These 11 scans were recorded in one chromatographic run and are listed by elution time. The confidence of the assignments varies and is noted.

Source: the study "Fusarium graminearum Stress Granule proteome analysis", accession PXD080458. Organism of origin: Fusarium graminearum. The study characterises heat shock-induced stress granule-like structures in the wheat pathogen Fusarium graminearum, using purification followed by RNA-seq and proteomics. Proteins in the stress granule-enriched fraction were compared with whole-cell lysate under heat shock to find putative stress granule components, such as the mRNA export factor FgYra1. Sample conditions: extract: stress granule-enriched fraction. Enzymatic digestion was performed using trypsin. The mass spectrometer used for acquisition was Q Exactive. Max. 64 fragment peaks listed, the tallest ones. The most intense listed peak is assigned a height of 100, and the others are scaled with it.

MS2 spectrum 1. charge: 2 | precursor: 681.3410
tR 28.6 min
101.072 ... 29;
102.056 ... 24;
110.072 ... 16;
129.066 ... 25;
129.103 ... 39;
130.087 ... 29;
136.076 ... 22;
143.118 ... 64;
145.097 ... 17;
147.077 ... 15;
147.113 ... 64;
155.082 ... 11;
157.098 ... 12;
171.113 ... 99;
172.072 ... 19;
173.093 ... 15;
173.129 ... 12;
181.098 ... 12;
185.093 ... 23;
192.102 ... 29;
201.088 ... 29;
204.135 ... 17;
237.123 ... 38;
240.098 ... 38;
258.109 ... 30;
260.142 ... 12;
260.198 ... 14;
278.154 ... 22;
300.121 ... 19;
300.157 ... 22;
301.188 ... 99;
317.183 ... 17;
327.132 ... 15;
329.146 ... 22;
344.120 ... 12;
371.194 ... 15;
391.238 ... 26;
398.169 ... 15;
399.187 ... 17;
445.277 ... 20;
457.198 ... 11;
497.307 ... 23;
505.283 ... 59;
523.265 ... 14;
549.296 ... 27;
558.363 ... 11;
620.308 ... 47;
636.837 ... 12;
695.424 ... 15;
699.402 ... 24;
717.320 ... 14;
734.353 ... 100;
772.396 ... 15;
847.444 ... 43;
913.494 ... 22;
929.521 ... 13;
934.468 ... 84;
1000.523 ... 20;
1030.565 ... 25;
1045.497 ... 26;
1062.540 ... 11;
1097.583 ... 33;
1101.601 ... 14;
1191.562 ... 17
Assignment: VAEQSINN(deam)NLMK (strong); or VAEQSINNN(deam)LMK (very weak)
Explained intensity: 55%; From protein: Vesicular-fusion protein sec17 (FUG_LOCUS356266, A0A4U9F9Y6)
Ions assigned under the best match: y6 = 734.353; b2 = 171.113; y8 = 934.468; a2 = 143.118; y1 = 147.113; y4 = 505.283; y5 = 620.308; y7 = 847.444; y1-H2O = 129.103; internal-EQ-H2O = 240.098; internal-EQ = 258.109; internal-AE = 201.088; y1-NH3 = 130.087; imm. Q = 101.072; y9-NH3 = 1045.497; y3 = 391.238; imm. E = 102.056; internal-AEQ = 329.146; y2 = 278.154; b3 = 300.157; y10 = 1191.562; internal-AE-CO = 173.093; y6-NH3 = 717.320; internal-NN(deam)N = 344.120; y2-H2O = 260.142

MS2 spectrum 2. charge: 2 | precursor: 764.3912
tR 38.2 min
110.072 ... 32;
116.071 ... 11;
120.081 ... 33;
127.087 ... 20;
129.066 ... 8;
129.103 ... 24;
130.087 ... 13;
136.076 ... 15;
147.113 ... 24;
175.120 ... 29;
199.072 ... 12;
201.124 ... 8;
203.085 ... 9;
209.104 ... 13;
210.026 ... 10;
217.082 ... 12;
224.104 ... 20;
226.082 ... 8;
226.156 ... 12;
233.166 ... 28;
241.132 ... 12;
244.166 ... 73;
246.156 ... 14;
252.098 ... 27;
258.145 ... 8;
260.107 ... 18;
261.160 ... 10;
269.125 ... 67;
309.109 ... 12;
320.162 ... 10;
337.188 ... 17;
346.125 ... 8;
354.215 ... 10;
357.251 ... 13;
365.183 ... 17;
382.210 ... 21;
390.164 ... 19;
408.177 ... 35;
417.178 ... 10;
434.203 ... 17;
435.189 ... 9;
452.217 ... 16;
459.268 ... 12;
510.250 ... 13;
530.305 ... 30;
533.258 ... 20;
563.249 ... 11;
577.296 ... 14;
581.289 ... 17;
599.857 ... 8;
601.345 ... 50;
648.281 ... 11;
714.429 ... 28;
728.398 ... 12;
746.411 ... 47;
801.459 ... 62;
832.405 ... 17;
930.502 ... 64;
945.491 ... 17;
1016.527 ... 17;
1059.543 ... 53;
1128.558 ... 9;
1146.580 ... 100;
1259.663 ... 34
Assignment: (+26)-QNLSEESLAANVAR (moderate)
Ions assigned: y11 = 1146.580; b2 = 269.125; y9 = 930.502; y8 = 801.459; y10 = 1059.543; y6 = 601.345; y12 = 1259.663; y5 = 530.305; y1 = 175.120; y7 = 714.429; b2-NH3 = 252.098; b3 = 382.210; a1 = 127.087; b3-NH3 = 365.183; b4-NH3 = 452.217; y2 = 246.156; y4 = 459.268; internal-SE = 217.082; a2 = 241.132; internal-SE-H2O = 199.072; a3 = 354.215; y11-H2O = 1128.558; internal-SEE = 346.125; internal-LS = 201.124

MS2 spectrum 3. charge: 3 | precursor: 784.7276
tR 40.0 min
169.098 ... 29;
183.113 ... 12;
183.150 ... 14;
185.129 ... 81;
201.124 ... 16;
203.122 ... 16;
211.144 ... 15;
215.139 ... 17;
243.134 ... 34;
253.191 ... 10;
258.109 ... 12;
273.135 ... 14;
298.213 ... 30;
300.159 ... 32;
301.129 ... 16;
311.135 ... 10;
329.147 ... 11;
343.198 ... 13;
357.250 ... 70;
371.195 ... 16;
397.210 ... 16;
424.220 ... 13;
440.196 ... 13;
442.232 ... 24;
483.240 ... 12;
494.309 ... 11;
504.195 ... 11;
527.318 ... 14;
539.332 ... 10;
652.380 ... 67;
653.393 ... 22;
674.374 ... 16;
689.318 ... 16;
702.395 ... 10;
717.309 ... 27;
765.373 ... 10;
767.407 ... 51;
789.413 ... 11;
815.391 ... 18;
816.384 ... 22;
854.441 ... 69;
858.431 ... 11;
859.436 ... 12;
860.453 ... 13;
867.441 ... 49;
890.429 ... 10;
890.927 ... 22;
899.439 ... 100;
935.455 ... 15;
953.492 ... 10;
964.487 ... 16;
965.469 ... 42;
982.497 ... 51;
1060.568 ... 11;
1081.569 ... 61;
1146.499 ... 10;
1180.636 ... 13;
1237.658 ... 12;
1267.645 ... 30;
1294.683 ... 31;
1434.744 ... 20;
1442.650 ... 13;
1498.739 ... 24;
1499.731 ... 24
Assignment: ALLEGAPAMGM(ox)GGVVQSN(deam)GTHPIK (strong); or ALLEGAPAM(ox)GMGGVVQSN(deam)GTHPIK (very weak)
Explained intensity: 67%
Ions assigned under the best match: y18++ = 899.439; b2 = 185.129; y3 = 357.250; b9 = 854.441; y6 = 652.380; y10 = 1081.569; y7 = 767.407; y9 = 982.497; y18-CH4SO++ = 867.441; y9-NH3 = 965.469; internal-LE = 243.134; y13 = 1294.683; b3 = 298.213; internal-AP = 169.098; b16 isotope = 1499.731; b16 = 1498.739; y18-NH3++ = 890.927; y15-CH4SO = 1434.744; y16++ = 815.391; internal-LE-CO = 215.139; internal-LEGA = 371.195; y9-H2O = 964.487; internal-PI = 211.144; internal-PI-CO = 183.150; y11 = 1180.636; y9-NH3++ = 483.240; internal-EGA = 258.109; y12 = 1237.658; y4 = 494.309; internal-PAMGM(ox) = 504.195; y18-H2O++ = 890.429

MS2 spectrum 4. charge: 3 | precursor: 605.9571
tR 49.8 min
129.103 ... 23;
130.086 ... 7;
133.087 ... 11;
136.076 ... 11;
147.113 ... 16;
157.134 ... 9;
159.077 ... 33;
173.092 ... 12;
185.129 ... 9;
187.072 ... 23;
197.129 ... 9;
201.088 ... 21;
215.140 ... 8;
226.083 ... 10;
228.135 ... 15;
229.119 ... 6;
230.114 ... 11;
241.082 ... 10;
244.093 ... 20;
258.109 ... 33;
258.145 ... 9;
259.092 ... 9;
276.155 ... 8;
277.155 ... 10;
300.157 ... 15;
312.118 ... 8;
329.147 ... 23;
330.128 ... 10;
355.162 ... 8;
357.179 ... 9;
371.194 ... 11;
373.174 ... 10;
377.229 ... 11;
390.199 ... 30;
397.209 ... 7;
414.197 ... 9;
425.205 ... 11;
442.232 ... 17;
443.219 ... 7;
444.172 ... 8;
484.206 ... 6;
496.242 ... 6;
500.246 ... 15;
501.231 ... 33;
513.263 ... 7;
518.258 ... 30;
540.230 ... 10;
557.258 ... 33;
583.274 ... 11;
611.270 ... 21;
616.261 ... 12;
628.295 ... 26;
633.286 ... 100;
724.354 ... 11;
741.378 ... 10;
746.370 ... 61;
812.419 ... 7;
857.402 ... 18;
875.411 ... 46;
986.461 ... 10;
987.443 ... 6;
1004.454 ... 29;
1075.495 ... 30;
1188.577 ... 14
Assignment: DALNE(me)ALAEELDQNEK (strong)
Explained intensity: 86%
Ions assigned: y5 = 633.286; y6 = 746.370; y7 = 875.411; y4-NH3 = 501.231; internal-NE(me) = 258.109; a2 = 159.077; b5 = 557.258; y4 = 518.258; y9 = 1075.495; y3 = 390.199; y8 = 1004.454; b6 = 628.295; internal-NE(me)A = 329.147; y1-H2O = 129.103; b2 = 187.072; internal-AE = 201.088; b6-NH3 = 611.270; internal-DQ = 244.093; y7-H2O = 857.402; internal-ALNE(me) = 442.232; y1 = 147.113; y4-H2O = 500.246; b3 = 300.157; internal-LN = 228.135; y10 = 1188.577; y5-NH3 = 616.261; internal-AE-CO = 173.092; internal-LNE(me) = 371.194; b7-NH3 = 724.354; internal-NE(me)-CO = 230.114; internal-EE-H2O = 241.082; y3-NH3 = 373.174; internal-AEE = 330.128; b7 = 741.378; b5-NH3 = 540.230; internal-EE = 259.092; b4 = 414.197; y2-H2O = 258.145; internal-AL-CO = 157.134; internal-AL = 185.129; internal-LDQ = 357.179; y2 = 276.155; internal-AEE-H2O = 312.118; y1-NH3 = 130.086; b8 = 812.419; internal-LD = 229.119

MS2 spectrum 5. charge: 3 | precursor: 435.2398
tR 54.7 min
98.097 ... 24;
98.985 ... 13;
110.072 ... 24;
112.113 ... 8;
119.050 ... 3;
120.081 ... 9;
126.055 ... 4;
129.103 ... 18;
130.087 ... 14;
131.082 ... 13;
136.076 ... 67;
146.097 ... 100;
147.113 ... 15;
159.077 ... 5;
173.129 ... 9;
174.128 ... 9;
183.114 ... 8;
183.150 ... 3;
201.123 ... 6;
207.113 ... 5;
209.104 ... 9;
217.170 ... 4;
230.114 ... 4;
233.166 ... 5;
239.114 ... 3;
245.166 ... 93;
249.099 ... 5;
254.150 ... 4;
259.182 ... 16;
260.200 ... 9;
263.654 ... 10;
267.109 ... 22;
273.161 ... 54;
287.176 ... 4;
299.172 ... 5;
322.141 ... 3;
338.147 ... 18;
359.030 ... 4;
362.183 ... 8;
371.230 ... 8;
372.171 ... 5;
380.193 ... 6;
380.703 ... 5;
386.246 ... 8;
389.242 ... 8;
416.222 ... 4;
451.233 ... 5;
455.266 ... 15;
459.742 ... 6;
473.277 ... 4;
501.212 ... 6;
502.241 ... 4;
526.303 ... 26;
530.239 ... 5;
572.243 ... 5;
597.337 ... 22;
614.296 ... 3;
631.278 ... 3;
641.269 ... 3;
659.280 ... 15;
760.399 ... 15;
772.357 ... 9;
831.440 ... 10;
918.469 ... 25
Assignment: (+26)-VFISAYAHELK (strong)
Explained intensity: 73%; From protein: Large ribosomal subunit protein uL18 C-terminal eukaryotes domain-containing protein (FUG_LOCUS178998, A0A2H3GVD0)
Ions assigned: a2 = 245.166; imm. Y = 136.076; b2 = 273.161; y4 = 526.303; y8 = 918.469; a1 = 98.097; imm. H = 110.072; internal-HE = 267.109; y5 = 597.337; y1-H2O = 129.103; internal-AHE = 338.147; b4-H2O = 455.266; y6 = 760.399; y1 = 147.113; y1-NH3 = 130.087; internal-SA-CO = 131.082; y4++ = 263.654; y7 = 831.440; internal-AH = 209.104; imm. F = 120.081; internal-IS-CO = 173.129; y2 = 260.200; y3-H2O = 371.230; y3 = 389.242; internal-HEL-H2O = 362.183; b3 = 386.246; internal-IS-H2O = 183.114; internal-HEL = 380.193; internal-YAHE = 501.212; y8++ = 459.742; internal-IS = 201.123; y6++ = 380.703; internal-AHEL = 451.233; internal-YAH = 372.171; internal-SA = 159.077; y5++ = 299.172; internal-HE-H2O = 249.099; y7++ = 416.222; b4 = 473.277; internal-SAY = 322.141; internal-HE-CO = 239.114

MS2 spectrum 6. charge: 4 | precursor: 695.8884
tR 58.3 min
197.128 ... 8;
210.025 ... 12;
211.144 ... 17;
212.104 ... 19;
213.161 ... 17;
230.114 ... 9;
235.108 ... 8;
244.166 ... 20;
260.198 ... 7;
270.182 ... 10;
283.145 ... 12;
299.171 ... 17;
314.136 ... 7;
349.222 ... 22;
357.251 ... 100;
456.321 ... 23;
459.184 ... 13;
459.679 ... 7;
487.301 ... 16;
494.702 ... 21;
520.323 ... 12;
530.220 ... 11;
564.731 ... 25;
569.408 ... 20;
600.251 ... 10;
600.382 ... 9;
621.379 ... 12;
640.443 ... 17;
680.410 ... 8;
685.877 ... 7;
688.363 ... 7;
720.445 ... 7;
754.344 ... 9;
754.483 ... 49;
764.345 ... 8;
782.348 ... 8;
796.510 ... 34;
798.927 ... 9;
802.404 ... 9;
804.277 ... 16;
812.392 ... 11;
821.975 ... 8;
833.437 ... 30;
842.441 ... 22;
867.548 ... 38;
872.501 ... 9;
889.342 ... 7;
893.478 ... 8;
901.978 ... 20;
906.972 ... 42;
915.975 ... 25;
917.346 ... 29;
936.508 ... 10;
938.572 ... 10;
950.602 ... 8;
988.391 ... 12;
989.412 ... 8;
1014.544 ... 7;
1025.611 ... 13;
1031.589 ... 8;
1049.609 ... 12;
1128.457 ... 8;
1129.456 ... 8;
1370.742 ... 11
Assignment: VGLLHTVS(fo)TLPSHPESFPVNALVPIK (moderate); or VGLLHTVST(fo)LPSHPESFPVNALVPIK (very weak)
From protein: biotin synthase (FUG_LOCUS431632, A0A4E9EF55)
Ions assigned under the best match: y3 = 357.251; y7 = 754.483; b17-H2O++ = 906.972; b16-H2O++ = 833.437; b17++ = 915.975; y4 = 456.321; b16++ = 842.441; y5 = 569.408; internal-NAL = 299.171; internal-LP = 211.144; internal-LV = 213.161; y6 = 640.443; b10 = 1049.609; b6 = 621.379; b5 = 520.323; b13 = 1370.742; b3 = 270.182; b9 = 936.508; b15++ = 798.927; internal-PV = 197.128; internal-SF = 235.108; y9 = 950.602; b10-H2O = 1031.589; b7 = 720.445; internal-PES = 314.136; b13++ = 685.877; y2 = 260.198

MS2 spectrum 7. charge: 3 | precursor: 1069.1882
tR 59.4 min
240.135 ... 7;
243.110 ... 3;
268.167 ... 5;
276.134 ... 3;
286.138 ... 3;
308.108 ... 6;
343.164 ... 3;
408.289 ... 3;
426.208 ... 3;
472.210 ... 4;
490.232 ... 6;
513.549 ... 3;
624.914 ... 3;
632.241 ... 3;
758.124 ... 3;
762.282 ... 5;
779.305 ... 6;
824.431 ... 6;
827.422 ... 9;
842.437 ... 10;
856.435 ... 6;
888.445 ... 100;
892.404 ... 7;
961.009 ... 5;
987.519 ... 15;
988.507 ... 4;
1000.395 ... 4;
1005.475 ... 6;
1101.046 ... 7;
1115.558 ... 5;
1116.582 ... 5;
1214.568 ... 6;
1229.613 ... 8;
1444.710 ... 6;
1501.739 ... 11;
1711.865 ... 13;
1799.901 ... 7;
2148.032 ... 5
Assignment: FC(cam)LENDILPAAYSPLGSQNQVPT(fo)TGETVR (very weak); or FC(cam)LENDILPAAYSPLGSQNQVPTT(fo)GETVR (very weak); or FC(cam)LENDILPAAYSPLGSQNQVPTTGET(fo)VR (very weak)
Ions assigned under the best match: y8 = 888.445; y9 = 987.519; y16 = 1711.865; y14 = 1501.739; y11 = 1229.613; y21++ = 1101.046; internal-PAA = 240.135; b8 = 1005.475; y13 = 1444.710; b6 = 779.305; y16++ = 856.435; internal-PAAYS = 490.232; b2 = 308.108; b6-NH3 = 762.282; y10 = 1115.558; internal-PLG = 268.167; internal-NDI = 343.164; internal-QN = 243.110

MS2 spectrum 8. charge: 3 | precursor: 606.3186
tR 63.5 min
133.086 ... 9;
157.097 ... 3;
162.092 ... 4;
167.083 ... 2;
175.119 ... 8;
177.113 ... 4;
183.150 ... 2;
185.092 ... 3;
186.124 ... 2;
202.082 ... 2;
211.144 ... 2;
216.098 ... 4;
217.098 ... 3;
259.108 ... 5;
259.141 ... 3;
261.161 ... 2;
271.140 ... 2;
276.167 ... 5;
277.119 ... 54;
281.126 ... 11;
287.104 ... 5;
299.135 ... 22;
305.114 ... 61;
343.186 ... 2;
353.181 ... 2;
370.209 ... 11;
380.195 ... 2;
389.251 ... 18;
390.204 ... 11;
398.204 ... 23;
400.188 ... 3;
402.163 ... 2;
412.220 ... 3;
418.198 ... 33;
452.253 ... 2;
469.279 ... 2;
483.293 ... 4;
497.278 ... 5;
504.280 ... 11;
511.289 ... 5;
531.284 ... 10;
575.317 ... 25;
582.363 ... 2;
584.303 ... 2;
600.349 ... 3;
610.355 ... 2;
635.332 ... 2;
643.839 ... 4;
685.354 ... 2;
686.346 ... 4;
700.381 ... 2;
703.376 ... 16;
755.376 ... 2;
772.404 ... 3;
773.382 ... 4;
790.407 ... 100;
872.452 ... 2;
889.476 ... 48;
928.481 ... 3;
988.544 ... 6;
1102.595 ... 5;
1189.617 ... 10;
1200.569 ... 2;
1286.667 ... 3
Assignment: (ac)-DFLLPSNVVSQADLTR (moderate)
Ions assigned: y7 = 790.407; b2 = 305.114; a2 = 277.119; y8 = 889.476; b3 = 418.198; y5 = 575.317; internal-PSNV = 398.204; internal-PSN = 299.135; y3 = 389.251; y6 = 703.376; y4 = 504.280; internal-PSN-H2O = 281.126; a3 = 390.204; b4 = 531.284; y11 = 1189.617; y1 = 175.119; y9 = 988.544; y10 = 1102.595; y2 = 276.167; b2-H2O = 287.104; y12++ = 643.839; internal-SQ = 216.098; y6-NH3 = 686.346; y7-NH3 = 773.382; b8 = 928.481; y2-NH3 = 259.141; b3-H2O = 400.188; internal-PS = 185.092; y7-H2O = 772.404; internal-LPSN = 412.220; internal-PS-CO = 157.097; y12 = 1286.667; y3-H2O++ = 186.124; y8-NH3 = 872.452; y13++ = 700.381; internal-SQAD = 402.163; internal-PS-H2O = 167.083; internal-SN = 202.082; internal-PSNVVS = 584.303; internal-LP-CO = 183.150; y6-H2O++ = 343.186; y12-NH3++ = 635.332; internal-FL = 261.161; internal-LP = 211.144

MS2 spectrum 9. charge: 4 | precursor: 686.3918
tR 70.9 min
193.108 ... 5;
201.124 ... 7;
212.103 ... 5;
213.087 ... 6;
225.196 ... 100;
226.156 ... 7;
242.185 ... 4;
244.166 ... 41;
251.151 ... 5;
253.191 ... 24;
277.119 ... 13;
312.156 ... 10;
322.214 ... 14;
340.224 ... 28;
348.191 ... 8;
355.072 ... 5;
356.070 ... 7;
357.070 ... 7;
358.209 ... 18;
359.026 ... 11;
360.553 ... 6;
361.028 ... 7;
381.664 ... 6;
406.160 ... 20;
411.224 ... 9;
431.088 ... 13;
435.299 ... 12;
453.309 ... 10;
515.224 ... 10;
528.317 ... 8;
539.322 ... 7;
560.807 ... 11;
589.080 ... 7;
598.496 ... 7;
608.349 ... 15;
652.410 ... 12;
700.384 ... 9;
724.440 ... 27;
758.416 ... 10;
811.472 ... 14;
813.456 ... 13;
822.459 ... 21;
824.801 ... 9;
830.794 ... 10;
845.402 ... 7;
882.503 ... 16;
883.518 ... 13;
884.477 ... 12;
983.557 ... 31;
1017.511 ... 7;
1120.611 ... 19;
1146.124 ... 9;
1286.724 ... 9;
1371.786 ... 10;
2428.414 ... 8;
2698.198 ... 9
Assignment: (+26)-LLSLFEELKPDVVIHTASPVAVNPK (strong)
Explained intensity: 72%; From protein: Sterol-4-alpha-carboxylate 3-dehydrogenase ERG26, decarboxylating (FUG_LOCUS257675, A0A4U9EP75)
Ions assigned: a2 = 225.196; y2 = 244.166; y10 = 983.557; b3 = 340.224; y7 = 724.440; b2 = 253.191; y16++ = 822.459; internal-FEE = 406.160; y11 = 1120.611; y3 = 358.209; y9 = 882.503; y12-H2O++ = 608.349; b3-H2O = 322.214; y8 = 811.472; y16-H2O++ = 813.456; internal-FE = 277.119; b4-H2O = 435.299; y11++ = 560.807; parent++ = 1371.786; y23+++ = 830.794; internal-PDV = 312.156; b4 = 453.309; internal-PDVV = 411.224; internal-SLF = 348.191; y5 = 528.317; y2-H2O = 226.156; internal-LS = 201.124; internal-PD = 213.087; internal-IH = 251.151; internal-NP = 212.103; internal-LK = 242.185

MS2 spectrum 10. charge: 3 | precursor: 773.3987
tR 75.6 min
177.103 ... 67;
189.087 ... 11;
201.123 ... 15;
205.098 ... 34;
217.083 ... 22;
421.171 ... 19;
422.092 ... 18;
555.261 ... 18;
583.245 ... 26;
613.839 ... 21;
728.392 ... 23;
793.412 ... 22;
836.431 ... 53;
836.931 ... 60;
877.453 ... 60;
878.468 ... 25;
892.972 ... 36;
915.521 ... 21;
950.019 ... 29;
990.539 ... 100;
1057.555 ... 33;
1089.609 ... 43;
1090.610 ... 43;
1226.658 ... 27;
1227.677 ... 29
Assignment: GFTDLLSETGAHVLNSWLSTR(me) (very weak)
Ions assigned: y8 = 990.539; a2 = 177.103; y15++ isotope = 836.931; y7 = 877.453; y15++ = 836.431; y9 isotope = 1090.610; y9 = 1089.609; y16++ = 892.972; b2 = 205.098; y19++ = 1057.555; y13++ = 728.392; internal-TD = 217.083; y10++ = 613.839; b4 = 421.171; internal-LS = 201.123; internal-ST = 189.087

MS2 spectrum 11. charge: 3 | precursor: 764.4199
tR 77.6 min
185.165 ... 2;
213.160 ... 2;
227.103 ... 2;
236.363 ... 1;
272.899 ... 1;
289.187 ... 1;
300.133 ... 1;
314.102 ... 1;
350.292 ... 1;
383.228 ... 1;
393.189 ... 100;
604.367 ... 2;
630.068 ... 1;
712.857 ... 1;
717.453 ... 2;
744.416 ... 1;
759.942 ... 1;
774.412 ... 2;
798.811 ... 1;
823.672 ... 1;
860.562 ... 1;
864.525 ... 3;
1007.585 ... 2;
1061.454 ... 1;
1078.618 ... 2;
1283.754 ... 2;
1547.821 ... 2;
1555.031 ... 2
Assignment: VLFSTPVPESGVAE(me)FLTTLAAK (weak)
Ions assigned: y8 = 864.525; y9 = 1007.585; y7 = 717.453; a2 = 185.165; y10 = 1078.618; b2 = 213.160; y15++ = 774.412; y15 = 1547.821; y6 = 604.367; b7 = 744.416; y3 = 289.187